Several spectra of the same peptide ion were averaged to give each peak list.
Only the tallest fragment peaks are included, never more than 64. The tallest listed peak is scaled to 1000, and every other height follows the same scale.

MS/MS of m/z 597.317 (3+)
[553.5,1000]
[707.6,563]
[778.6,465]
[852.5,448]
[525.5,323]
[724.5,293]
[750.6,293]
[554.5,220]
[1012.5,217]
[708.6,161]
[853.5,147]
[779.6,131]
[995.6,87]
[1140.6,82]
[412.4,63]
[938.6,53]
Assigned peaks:
ion	m/z
y7	724.5
y9	852.5
y10	1012.5
y12	1140.6
b5	553.5
b7	707.6
b8	778.6
b9	938.6
b10	995.6
a4	412.4
a8	750.6
b5 iso1	554.5
b7 iso1	708.6
b8 iso1	779.6
y9 iso1	853.5
Top hit: RVLALPGAC[+57.0215]GASNAAFSK (confidence 0.90)
PTMs: carbamidomethylation on C9; Theoretical neutral mass: 1788.9305 Da; Explained intensity: 93%; Bond coverage: 7 of 17; Stretches of unproven order: R1-L5, S12-K18

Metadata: The sample was prepared from Zea mays. These are HCD spectra. MS2 resolution: low (0.5 m/z tolerance).